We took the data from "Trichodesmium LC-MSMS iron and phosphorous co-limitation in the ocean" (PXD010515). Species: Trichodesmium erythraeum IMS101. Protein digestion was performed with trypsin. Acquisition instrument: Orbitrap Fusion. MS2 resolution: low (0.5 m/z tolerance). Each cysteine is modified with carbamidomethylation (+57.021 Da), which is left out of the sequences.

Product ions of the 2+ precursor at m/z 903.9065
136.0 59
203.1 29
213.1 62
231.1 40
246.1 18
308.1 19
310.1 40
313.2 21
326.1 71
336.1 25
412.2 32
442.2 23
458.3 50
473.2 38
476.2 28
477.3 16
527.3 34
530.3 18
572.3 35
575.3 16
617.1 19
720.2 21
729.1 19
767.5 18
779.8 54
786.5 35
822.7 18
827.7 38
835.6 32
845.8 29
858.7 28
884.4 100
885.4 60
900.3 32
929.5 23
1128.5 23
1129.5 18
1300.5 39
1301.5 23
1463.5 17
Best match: ETLYGDEDPSQVYYK
Chance of being right: 99%
Modifications: none
Molecular formula: C81H115N17O30
Precursor error: -0.6 ppm
Matched intensity: 50%
Bond coverage: 8 of 14
From protein: arsenite-transporting ATPase (Tery_0013, Q11AD6)
Protein's organism: Trichodesmium erythraeum
Precursor neutral mass: 1805.798 Da
Stretches of unproven order: E1-T2, G5-D6, E7-D8, P9-Q11, Y14-K15
Interpreted peaks: Y immonium at 136.0 | a2+ at 203.1 | b2-H2O+ at 213.1 | b2+ at 231.1 | y2+ at 310.1 | b3-H2O+ at 326.1 | y3+ at 473.2 | y4+ at 572.3 | y7+ at 884.4 | y7+ iso1 at 885.4 | y9+ at 1128.5 | y9+ iso1 at 1129.5 | y11+ at 1300.5 | y11+ iso1 at 1301.5 | y12+ at 1463.5